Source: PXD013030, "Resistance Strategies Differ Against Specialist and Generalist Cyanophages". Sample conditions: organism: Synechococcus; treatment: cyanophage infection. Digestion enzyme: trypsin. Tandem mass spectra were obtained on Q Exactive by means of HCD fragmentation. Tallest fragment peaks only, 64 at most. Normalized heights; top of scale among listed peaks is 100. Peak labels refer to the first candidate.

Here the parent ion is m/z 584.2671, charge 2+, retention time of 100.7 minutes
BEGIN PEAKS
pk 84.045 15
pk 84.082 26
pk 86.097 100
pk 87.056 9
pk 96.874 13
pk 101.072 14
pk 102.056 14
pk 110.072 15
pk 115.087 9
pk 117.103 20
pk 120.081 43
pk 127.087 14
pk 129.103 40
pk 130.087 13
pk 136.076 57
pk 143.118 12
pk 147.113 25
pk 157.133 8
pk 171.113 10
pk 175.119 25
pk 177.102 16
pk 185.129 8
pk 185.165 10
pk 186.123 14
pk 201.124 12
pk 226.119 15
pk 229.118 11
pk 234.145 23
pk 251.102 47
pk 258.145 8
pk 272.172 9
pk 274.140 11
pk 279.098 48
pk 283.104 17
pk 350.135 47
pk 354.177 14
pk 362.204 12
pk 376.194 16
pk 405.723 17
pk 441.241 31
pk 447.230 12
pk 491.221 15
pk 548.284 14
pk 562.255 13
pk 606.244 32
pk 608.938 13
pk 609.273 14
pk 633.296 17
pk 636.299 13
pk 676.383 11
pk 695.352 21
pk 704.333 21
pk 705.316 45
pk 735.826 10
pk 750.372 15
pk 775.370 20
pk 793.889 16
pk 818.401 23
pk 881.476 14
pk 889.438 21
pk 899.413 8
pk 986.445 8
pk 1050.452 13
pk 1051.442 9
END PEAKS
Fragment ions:
imm. L/I	86.097
imm. Y	136.076
y1	175.119
a2	251.102
b2	279.098
b3	350.135
y4	376.194
y5	491.221
y6	606.244
y7	705.316
y8	818.401
y9	889.438
Candidate sequences:
1. DYALVDDGSGR 99%
PTMs: none
Formula: C48H74N14O20
Intensity explained: 38%
Observed mass: 1166.520 Da
Cleavage: one end was not made by the enzyme